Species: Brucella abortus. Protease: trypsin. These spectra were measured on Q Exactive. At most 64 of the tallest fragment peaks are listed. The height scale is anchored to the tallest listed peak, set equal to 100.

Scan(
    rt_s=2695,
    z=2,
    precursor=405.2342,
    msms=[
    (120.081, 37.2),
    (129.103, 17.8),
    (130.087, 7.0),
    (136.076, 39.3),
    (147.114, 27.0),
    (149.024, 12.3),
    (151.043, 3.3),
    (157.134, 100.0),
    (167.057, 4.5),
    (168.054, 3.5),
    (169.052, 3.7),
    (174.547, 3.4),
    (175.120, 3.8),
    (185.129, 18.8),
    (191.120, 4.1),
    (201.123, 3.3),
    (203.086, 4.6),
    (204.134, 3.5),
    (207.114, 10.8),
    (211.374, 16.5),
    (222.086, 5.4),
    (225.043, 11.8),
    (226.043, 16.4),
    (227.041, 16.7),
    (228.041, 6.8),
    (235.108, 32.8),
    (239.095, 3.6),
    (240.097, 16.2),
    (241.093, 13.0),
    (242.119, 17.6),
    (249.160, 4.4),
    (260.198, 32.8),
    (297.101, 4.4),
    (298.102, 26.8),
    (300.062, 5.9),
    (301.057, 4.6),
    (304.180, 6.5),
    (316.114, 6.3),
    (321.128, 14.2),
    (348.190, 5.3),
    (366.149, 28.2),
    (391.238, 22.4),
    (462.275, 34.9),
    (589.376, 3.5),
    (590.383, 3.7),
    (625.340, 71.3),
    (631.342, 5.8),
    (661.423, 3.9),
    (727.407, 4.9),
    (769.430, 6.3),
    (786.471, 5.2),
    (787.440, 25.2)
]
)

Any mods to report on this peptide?
None.

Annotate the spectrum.
- 129.103: y1-H2O
- 130.087: y1-NH3
- 136.076: imm(Y)
- 147.114: y1
- 157.134: a2
- 185.129: b2
- 203.086: int AM
- 207.114: int YA-CO
- 235.108: int YA
- 260.198: y2
- 348.190: b3
- 366.149: int YAM
- 391.238: y3
- 462.275: y4
- 625.340: y5

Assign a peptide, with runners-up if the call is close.
ALYAMLK, almost certain

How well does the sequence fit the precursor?
The mass error is +2.7 ppm, as the calculated m/z is 405.2331.

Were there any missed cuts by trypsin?
No missed cleavages.

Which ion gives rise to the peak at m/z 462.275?
The ion y4 gives the peak at m/z 462.275; it corresponds to the last 4 residues (AMLK), charge 1+.

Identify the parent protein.
Acetyltransferase, GNAT family (BruAb1_0126, Q57FP3), residues 20 to 26.